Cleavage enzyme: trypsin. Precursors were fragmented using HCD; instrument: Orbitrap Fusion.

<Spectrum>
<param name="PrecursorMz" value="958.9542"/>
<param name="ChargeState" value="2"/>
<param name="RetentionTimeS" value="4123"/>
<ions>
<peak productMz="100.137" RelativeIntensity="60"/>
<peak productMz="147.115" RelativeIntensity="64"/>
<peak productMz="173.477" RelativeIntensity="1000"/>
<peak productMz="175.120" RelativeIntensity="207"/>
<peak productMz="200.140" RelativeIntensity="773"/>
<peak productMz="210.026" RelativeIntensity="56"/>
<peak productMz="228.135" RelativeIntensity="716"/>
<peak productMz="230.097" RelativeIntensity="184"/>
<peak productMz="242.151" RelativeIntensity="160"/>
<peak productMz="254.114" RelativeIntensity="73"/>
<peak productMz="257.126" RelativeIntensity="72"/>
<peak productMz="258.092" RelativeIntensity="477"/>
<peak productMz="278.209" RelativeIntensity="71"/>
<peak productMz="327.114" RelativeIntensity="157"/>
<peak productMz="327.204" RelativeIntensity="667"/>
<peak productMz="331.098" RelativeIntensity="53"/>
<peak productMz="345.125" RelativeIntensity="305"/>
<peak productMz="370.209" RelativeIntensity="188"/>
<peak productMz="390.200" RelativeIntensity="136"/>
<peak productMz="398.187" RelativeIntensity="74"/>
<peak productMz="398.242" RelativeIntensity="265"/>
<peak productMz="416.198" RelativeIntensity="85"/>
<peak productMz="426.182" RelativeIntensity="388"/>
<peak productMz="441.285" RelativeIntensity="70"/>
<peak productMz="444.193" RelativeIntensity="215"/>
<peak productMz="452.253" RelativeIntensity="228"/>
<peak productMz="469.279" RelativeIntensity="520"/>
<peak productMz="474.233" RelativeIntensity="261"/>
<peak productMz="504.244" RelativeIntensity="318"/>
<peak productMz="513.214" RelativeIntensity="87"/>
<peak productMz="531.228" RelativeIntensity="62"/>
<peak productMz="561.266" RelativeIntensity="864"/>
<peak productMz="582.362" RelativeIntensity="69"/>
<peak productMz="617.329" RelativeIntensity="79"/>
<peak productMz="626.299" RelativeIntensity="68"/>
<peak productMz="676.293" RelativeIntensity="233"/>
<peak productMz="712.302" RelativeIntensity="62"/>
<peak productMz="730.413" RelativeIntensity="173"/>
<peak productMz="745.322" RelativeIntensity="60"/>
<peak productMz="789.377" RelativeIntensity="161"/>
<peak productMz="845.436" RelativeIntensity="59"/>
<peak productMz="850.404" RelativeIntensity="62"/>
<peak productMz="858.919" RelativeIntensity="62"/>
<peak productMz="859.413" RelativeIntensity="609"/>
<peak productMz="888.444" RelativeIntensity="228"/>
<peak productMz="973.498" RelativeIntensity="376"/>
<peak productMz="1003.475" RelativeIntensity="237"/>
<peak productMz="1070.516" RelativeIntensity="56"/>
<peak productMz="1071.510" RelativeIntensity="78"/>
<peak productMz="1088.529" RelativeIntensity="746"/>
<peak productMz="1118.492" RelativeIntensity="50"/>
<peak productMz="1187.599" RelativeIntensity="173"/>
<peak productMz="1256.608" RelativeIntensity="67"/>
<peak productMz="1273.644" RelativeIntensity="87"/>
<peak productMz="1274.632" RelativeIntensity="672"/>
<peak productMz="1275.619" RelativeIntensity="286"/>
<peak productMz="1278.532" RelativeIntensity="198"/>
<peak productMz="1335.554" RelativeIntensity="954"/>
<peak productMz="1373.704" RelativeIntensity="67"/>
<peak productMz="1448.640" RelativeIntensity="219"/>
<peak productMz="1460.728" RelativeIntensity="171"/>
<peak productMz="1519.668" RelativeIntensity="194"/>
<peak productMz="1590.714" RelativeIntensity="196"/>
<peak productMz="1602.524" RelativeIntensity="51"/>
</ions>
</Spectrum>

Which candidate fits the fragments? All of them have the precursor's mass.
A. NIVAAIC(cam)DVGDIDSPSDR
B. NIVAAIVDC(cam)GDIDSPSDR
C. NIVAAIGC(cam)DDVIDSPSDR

NIVAAIGC(cam)DDVIDSPSDR, choice C. The counts of b and y ions that match are 14 for A, 14 for B and 18 for C.

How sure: 0.99
Peak assignments:
m/z 175.120: y1
m/z 474.233: y4
m/z 561.266: y5
m/z 676.293: y6
m/z 789.377: y7
m/z 888.444: y8
m/z 1003.475: y9
m/z 1118.492: y10
m/z 1278.532: y11
m/z 1335.554: y12
m/z 1448.640: y13
m/z 1519.668: y14
m/z 1590.714: y15
m/z 228.135: b2
m/z 327.204: b3
m/z 398.242: b4
m/z 469.279: b5
m/z 582.362: b6
m/z 452.253: b5-NH3
m/z 200.140: a2
m/z 441.285: a5
m/z 242.151: internal VAA